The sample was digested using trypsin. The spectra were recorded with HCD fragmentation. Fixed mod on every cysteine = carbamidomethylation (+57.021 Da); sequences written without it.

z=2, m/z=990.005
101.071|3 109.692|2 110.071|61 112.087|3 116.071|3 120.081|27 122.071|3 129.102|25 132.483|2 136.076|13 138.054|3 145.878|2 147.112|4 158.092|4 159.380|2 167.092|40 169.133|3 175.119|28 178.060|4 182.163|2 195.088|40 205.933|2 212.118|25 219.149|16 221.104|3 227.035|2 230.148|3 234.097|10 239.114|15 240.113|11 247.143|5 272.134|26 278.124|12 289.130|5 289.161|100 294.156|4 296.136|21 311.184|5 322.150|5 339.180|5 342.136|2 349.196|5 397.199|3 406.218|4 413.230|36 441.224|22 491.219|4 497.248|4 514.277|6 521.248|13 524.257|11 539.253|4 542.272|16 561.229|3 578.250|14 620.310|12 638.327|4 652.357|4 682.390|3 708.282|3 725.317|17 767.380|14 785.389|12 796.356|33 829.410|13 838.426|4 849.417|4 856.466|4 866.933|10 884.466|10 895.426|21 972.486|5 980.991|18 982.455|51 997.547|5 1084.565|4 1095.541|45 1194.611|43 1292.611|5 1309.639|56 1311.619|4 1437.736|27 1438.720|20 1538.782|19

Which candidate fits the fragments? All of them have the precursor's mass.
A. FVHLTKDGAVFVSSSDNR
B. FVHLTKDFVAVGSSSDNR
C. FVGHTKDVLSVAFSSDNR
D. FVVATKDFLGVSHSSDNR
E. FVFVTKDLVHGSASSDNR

C.

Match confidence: 99%
What each peak is: y2 289.161 | imm H 110.071 | y12 1309.639 | y9 982.455 | y10 1095.541 | y11 1194.611 | internal GH-CO 167.092 | internal GH 195.088 | a4 413.230 | y7 796.356 | y1 175.119 | y13 1437.736 | imm F 120.081 | y2-NH3 272.134 | b4 441.224 | internal GHT 296.136 | y8 895.426 | y14 1538.782 | precursor-H2O^2+ 980.991 | y6 725.317 | b5 542.272 | a2 219.149 | internal HT 239.114 | y5 578.250 | b7-H2O 767.380 | y15-H2O^2+ 829.410 | b7 785.389 | internal GHT-H2O 278.124 | b5-H2O 524.257 | y16^2+ 866.933 | b8 884.466 | a5 514.277 | b9 997.547 | b2 247.143 | y12-NH3 1292.611 | b6-H2O 652.357 | a8 856.466 | y4 491.219 | y1-NH3 158.092 | y15^2+ 838.426 | internal VGH 294.156 | b10 1084.565 | internal TK 230.148 | y5-NH3 561.229 | imm R-NH3 112.087 | internal HT-H2O 221.104